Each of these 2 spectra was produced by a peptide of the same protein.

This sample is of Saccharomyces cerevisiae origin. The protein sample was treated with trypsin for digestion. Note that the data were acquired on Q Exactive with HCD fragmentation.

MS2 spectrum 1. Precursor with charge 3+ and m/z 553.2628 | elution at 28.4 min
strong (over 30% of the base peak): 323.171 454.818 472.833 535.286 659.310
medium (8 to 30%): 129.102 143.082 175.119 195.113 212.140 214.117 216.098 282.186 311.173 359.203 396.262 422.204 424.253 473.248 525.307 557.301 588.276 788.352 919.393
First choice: IGNGHFIMEADNPSR, confident, 99%
Assignments: y1 at 175.119 | y3 at 359.203 | y4 at 473.248 | y5 at 588.276 | y6 at 659.310 | y7 at 788.352 | y8 at 919.393

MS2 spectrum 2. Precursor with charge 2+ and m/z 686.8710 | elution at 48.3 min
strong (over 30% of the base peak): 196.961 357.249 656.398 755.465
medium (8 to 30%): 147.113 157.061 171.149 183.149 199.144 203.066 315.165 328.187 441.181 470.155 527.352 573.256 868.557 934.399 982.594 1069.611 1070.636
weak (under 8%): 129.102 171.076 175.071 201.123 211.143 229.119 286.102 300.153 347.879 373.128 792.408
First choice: SDTSNLVEGLPIK, confident, 99%
Assignments: y1-H2O at 129.102 | y1 at 147.113 | a2 at 175.071 | LP-CO internal at 183.149 | VE-CO internal at 201.123 | b2 at 203.066 | LP internal at 211.143 | VE internal at 229.119 | b3-H2O at 286.102 | EGL internal at 300.153 | SNL internal at 315.165 | y3 at 357.249 | y5 at 527.352 | y6 at 656.398 | y7 at 755.465 | y8 at 868.557 | y9 at 982.594

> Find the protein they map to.
Nucleolar complex-associated protein 3 (NOC3, Q07896).

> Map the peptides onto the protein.
SDTSNLVEGLPIK (67-79), IGNGHFIMEADNPSR (611-625).

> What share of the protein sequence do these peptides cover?
Covered: 28 of 663 residues = 4%.